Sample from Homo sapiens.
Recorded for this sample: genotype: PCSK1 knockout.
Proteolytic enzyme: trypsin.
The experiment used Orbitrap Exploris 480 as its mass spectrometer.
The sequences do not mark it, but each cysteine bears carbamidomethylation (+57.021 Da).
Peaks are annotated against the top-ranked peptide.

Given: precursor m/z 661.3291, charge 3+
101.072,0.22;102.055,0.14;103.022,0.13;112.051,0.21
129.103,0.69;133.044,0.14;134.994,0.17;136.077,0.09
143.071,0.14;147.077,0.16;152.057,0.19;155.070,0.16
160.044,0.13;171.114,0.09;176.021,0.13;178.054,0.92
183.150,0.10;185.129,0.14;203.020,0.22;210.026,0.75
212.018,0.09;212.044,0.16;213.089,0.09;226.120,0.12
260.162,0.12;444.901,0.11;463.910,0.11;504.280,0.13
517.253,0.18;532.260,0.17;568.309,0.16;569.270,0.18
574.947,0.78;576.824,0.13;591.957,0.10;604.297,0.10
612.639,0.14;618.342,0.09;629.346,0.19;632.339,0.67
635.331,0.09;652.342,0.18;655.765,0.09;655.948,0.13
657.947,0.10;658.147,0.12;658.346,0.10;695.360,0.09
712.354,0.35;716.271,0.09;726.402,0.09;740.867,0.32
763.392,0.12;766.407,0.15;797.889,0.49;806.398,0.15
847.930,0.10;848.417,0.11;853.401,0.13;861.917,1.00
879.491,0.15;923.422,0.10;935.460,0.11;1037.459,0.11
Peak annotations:
861.917	b15++
632.339	b11++
797.889	b14++
712.354	b12++
740.867	b13++
101.072	imm Q
629.346	b5
568.309	b10++
147.077	y2
766.407	b6
879.491	b7
102.055	imm E
133.044	imm C(cam)
504.280	b8++
853.401	b15-NH3++
260.162	y3
847.930	y16++
Best candidate: MREIVHIQAGQCGNQIGA
Confidence in the match: 0.50
Not ruled out: MREIVHLQAGQCGNQIGA, 0.50
The I/L forms fit the peaks equally well.
Measured neutral mass: 1980.965 Da